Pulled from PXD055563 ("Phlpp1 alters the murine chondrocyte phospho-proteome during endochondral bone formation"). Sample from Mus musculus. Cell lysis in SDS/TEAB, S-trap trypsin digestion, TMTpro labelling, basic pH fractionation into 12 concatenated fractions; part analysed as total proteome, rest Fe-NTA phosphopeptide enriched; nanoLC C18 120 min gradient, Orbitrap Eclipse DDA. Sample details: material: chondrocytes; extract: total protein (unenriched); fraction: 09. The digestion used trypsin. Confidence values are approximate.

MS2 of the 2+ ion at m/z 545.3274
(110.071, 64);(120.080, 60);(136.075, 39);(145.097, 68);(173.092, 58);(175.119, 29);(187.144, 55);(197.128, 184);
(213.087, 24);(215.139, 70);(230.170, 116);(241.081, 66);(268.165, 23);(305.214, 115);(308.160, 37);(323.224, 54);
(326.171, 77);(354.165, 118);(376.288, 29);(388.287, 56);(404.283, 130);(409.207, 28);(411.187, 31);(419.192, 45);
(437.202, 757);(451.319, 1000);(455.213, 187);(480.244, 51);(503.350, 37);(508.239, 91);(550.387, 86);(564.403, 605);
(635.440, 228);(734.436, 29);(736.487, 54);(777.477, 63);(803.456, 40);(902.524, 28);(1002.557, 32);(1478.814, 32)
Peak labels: y1 +K(+304.21) 451.319, y2 +L 564.403, y3 +A 635.440, b2 +VP 197.128, b3 +E 326.171, b4 +E 455.213, b3-H2O 308.160, b4-H2O 437.202, b5-H2O 508.239, intact tag 305.214
Best hit: VPEEALK(+304.21) (95%)
Calculated monoisotopic mass: 1088.6402 Da; Intensity explained: 67%; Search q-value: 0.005